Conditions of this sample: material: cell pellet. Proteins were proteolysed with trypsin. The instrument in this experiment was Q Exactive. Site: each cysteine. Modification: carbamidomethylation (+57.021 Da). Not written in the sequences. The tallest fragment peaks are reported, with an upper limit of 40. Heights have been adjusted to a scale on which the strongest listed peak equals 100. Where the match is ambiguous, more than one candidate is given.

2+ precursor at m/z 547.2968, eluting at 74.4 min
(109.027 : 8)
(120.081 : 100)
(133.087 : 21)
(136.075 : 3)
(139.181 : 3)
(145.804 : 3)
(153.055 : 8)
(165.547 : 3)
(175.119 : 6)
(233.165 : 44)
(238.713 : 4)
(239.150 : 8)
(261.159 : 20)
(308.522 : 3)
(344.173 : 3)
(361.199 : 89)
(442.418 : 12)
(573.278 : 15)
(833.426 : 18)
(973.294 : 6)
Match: FLFIPDWR [98%]
Monoisotopic mass: 1092.5757 Da
Share of listed intensity explained: 78%
Cleavages seen: 4 of 7
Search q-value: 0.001
Protein match: NSS family neurotransmitter:Na+ symporter (HMPREF9195_00346, A0AA87NUB0)
Neutral mass: 1092.579 Da
Order not fixed by the main ion series: F1-L2, F3-I4, P5-D6
What each peak is: immonium F (120.081), y2 (361.199), a2 (233.165), b2 (261.159), y6 (833.426), y4 (573.278), y1 (175.119), y2-NH3 (344.173)